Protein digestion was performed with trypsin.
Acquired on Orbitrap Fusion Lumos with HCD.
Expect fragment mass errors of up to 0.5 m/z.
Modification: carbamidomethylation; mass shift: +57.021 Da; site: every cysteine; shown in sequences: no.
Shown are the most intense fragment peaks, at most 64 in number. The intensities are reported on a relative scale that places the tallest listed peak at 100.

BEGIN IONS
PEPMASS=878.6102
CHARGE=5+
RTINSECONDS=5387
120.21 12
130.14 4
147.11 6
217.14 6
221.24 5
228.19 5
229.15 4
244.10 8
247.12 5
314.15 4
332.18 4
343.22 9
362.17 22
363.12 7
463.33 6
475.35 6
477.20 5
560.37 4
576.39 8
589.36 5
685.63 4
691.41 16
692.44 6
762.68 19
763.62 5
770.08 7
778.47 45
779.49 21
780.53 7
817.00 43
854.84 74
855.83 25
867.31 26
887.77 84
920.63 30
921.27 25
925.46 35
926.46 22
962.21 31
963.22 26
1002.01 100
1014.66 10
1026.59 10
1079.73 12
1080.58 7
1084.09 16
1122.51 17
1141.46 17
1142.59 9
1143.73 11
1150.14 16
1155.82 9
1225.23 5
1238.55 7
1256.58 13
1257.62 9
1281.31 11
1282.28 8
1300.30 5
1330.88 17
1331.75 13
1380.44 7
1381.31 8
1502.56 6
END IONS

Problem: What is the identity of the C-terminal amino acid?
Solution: Lysine, K.

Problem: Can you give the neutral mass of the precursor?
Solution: The m/z less the proton mass (1.00728), all multiplied by 5, is 4388.015 Da.

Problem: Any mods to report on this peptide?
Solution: No, there is none to report.

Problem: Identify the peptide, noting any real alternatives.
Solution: ASEDWWEGRHNGIDGLVPHQYIVVQDMDDTFSDTLSQK
P(correct): 99%

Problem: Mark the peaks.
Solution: [(120.21, "imm. F"), (130.14, "y1-17"), (147.11, "y1"), (362.17, "y3"), (363.12, "y3 isotope"), (463.33, "y8^2+"), (475.35, "y4"), (576.39, "y5"), (589.36, "b5"), (691.41, "y6"), (692.44, "y6 isotope"), (762.68, "b20^3+"), (770.08, "b13^2+"), (778.47, "y7"), (779.49, "y7 isotope"), (817.00, "b21^3+"), (854.84, "b22^3+"), (887.77, "b23^3+"), (920.63, "b24^3+"), (925.46, "y8"), (926.46, "y8 isotope"), (962.21, "b17^2+"), (1026.59, "y9"), (1141.46, "y10"), (1142.59, "y10 isotope"), (1155.82, "b30^3+"), (1238.55, "y11-18"), (1256.58, "y11"), (1257.62, "y11 isotope"), (1281.31, "b22^2+"), (1330.88, "b23^2+"), (1380.44, "b24^2+"), (1502.56, "y13")]

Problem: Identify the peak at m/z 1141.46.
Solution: Ion: y10. m/z: 1141.46. Corresponds to the last 10 residues (DTFSDTLSQK), charge 1+.